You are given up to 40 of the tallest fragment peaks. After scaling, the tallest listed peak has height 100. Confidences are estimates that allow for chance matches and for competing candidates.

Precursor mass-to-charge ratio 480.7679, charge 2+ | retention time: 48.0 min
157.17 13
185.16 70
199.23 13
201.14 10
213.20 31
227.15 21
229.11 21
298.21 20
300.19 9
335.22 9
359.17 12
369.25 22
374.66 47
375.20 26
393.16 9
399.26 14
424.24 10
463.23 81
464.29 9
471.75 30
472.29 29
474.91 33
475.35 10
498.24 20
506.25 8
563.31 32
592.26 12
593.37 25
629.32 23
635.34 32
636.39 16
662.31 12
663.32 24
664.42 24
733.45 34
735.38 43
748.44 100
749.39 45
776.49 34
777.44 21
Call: LVLHYMGK (confidence 99%)
Explained intensity: 49%; Cleavages seen: 5 of 7; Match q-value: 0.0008; Species: Prymnesium parvum; Precursor neutral mass: 959.521 Da
Assignments: {"y3": 335.22, "y4": 498.24, "y5": 635.34, "y6": 748.44, "y6^2+": 374.66, "y7^2+": 424.24, "b2": 213.20, "b4": 463.23, "a2": 185.16, "a3": 298.21, "precursor-H2O^2+": 471.75, "b4 isotope": 464.29, "y5 isotope": 636.39, "y6 isotope": 749.39}

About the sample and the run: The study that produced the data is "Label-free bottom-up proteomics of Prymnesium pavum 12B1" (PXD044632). The sample was obtained from Prymnesium parvum. The protein sample was treated with trypsin for digestion. The fragmentation method was CID, and the measurements were made on Orbitrap Fusion. Fragment m/z values are accurate only to about 0.5.